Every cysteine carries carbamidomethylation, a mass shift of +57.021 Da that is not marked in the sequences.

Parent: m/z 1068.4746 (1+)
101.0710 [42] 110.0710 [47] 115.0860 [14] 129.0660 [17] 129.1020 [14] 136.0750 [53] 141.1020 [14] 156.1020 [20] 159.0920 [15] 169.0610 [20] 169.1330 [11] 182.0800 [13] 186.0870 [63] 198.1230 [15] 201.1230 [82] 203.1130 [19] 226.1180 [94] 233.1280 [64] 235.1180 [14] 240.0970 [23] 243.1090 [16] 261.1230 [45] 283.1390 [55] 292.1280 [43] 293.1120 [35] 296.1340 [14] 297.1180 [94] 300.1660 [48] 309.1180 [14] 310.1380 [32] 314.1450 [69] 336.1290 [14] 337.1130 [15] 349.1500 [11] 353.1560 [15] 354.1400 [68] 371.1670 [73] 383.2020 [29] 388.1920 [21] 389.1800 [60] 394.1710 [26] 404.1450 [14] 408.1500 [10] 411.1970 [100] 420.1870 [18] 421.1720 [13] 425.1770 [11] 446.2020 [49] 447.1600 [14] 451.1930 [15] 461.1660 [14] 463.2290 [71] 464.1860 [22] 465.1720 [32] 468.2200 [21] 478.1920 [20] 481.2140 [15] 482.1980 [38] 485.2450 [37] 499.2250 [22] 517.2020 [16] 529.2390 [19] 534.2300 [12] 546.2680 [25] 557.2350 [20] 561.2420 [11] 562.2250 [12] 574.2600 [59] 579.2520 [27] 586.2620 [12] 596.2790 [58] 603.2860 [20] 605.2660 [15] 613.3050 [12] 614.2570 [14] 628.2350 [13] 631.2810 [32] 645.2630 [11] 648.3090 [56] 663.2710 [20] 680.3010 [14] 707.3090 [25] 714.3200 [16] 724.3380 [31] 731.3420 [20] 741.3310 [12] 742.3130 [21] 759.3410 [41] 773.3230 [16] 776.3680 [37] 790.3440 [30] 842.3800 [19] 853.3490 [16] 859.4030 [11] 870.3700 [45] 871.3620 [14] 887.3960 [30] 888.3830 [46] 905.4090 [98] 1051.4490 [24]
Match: YPQGQGQQY (99%)
Molecular formula: C47H65N13O16 | Calculated mass: 1067.4672 Da | Precursor mass error: +0.1 ppm | Matched intensity: 46% | Backbone bonds with an ion: 8 of 8 | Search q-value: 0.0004 | Source protein: Protein SSXT (SS18, Q15532) | Stretches of unproven order: none
Fragment annotation:
182.0800 → y1
310.1380 → y2
680.3010 → y6
905.4090 → y8
261.1230 → b2
389.1800 → b3
446.2020 → b4
574.2600 → b5
631.2810 → b6
759.3410 → b7
887.3960 → b8
292.1280 → y2-18
420.1870 → y3-18
478.1920 → y4-17
663.2710 → y6-17
888.3830 → y8-17
557.2350 → b5-17
614.2570 → b6-17
741.3310 → b7-18
742.3130 → b7-17
870.3700 → b8-17
233.1280 → a2
546.2680 → a5
603.2860 → a6
731.3420 → a7
859.4030 → a8
1051.4490 → precursor-17
243.1090 → int(GQG)
283.1390 → int(PQG)
314.1450 → int(QGQ)
371.1670 → int(QGQG)
411.1970 → int(PQGQ)
468.2200 → int(PQGQG)
596.2790 → int(PQGQGQ)
101.0710 → immonium Q
136.0750 → immonium Y

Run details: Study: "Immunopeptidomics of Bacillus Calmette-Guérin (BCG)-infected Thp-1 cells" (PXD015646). Recorded for this sample: organism: Homo sapiens infected with Mycobacterium bovis BCG; strain: THP-1; material: macrophage-like cells (PMA-differentiated); treatment: infection with BCG-GFP; extract: HLA class I-bound peptides (W6/32 immunoprecipitation); fraction: pooled odd HPLC fractions. No protease step here; the peptides were measured undigested. Measurements were performed with Orbitrap Fusion Lumos as the instrument.